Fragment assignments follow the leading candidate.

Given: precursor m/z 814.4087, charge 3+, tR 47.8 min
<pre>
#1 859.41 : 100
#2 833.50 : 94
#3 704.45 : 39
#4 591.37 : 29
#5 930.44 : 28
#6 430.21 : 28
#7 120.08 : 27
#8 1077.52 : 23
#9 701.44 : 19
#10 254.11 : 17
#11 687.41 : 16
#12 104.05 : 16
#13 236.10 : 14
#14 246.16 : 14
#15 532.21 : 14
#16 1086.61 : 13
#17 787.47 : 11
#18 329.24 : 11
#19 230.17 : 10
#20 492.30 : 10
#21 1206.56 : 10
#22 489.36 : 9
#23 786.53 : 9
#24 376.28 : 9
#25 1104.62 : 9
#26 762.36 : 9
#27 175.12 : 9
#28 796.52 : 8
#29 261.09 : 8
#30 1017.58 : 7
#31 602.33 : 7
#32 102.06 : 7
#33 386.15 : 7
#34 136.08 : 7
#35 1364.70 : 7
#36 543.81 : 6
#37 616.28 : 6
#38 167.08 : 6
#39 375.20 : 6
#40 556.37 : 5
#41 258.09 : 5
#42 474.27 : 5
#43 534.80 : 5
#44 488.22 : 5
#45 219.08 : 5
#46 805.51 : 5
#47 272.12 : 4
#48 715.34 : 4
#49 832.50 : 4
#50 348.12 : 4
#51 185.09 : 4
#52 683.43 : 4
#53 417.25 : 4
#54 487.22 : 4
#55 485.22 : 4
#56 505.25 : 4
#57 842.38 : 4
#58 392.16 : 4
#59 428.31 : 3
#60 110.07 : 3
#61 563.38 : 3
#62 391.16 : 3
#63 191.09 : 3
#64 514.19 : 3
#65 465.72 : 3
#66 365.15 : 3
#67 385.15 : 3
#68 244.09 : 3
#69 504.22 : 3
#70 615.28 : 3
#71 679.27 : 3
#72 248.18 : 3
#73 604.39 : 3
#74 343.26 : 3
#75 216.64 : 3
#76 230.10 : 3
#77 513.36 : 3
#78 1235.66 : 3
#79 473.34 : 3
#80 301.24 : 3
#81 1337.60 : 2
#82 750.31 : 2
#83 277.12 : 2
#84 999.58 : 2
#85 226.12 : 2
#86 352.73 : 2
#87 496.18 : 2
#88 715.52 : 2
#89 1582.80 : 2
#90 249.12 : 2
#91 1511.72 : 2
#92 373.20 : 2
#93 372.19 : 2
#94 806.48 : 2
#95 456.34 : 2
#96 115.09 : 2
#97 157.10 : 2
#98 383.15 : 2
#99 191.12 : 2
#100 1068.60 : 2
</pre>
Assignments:
y1 175.12
y2 246.16
y4 474.27
y5 602.33
y6 762.36
y7 859.41
y7^2 430.21
y8 930.44
y9 1077.52
y10 1206.56
y11 1337.60
b1 329.24
b2 492.30
b3 591.37
b4 704.45
b5 833.50
b7 1017.58
b8 1104.62
b9 1235.66
b10 1364.70
b12 1582.80
y7-NH3 842.38
b7-H2O 999.58
b8-H2O 1086.61
a1 301.24
a3 563.38
int PS-CO 157.10
int PS-H2O 167.08
int PS 185.09
int SM-CO 191.09
int SM 219.08
int PC[+57.0215]-CO 230.10
int EF-CO 249.12
int PSS-H2O 254.11
int PC[+57.0215] 258.09
int ME 261.09
int PSS 272.12
int EF 277.12
int PC[+57.0215]Q 386.15
int PC[+57.0215]QV 485.22
int PSSME 532.21
int PSSMEF 679.27
Imm-E 102.06
Imm-M 104.05
Imm-F 120.08
Imm-Y 136.08
tag ion 230.17
Likeliest peptide: [+229.1629]-VYVIEPSSMEFAPC[+57.0215]QVEAR (confidence 0.99)
Formula: C105[13C]4H170N25[15N]O33S2
Monoisotopic mass: 2440.1970 Da
Precursor mass error: +3.0 ppm
Cleavages seen: 16 of 18
Protein match: Nuclear pore membrane glycoprotein 210 (Nup210, P11654)
Protein's organism: Rattus norvegicus
Precursor neutral mass: 2440.204 Da
Order not fixed by the main ion series: P6-S7, V16-E17

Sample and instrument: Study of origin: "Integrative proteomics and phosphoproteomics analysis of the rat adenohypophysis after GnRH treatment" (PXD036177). Derived from Rattus norvegicus. Sample conditions: material: adenohypophysis; multiplexed conditions: negative control and GnRH (gonadorelin) treated. Proteolytic enzyme: trypsin. MS instrument: Q Exactive HF | fragmentation: HCD.